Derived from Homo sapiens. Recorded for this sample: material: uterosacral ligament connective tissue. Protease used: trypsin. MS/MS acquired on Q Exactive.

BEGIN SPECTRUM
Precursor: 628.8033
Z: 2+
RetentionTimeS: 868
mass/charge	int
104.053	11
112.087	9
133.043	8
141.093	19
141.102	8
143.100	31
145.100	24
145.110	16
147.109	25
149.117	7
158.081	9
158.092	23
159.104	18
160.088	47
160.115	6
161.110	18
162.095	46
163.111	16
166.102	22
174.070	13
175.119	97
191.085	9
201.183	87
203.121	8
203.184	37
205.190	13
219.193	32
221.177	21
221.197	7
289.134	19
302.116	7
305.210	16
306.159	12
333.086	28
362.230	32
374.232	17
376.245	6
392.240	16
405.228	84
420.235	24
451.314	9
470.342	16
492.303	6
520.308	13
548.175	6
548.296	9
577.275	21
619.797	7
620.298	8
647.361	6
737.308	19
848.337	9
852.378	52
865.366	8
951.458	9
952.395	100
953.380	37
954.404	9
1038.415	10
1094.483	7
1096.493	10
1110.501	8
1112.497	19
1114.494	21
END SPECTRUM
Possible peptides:
1. (+304.21)-SQC(+57.02)GDVMR (99%)
Modifications: an iTRAQ 8-plex tag on the N-terminus and carbamidomethylation on C3 | Molecular formula: C42[13C]7H85N16[15N]O17S2 | Theoretical neutral mass: 1255.5956 Da | Intensity explained: 35% | Backbone bonds with an ion: 6 of 7 | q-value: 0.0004 | Specificity: one end was not made by the enzyme | Order not fixed by the main ion series: G4-D5
Annotation:
m/z 175.119: y1 +R
m/z 306.159: y2 +M
m/z 405.228: y3 +V
m/z 577.275: y5 +GD
m/z 737.308: y6 +C(+57.02)
m/z 865.366: y7 +Q
m/z 392.240: b1 +(+304.21)-S
m/z 520.308: b2 +Q
m/z 852.378: b5 +C(+57.02)GD
m/z 951.458: b6 +V
m/z 158.092: y1-NH3
m/z 289.134: y2-NH3
m/z 848.337: y7-NH3
m/z 492.303: a2
m/z 619.797: precursor-H2O++
m/z 620.298: precursor-NH3++
m/z 333.086: internal-C(+57.02)GD
m/z 104.053: immonium M
m/z 112.087: immonium R-NH3
m/z 133.043: immonium C(cam)
m/z 305.210: intact tag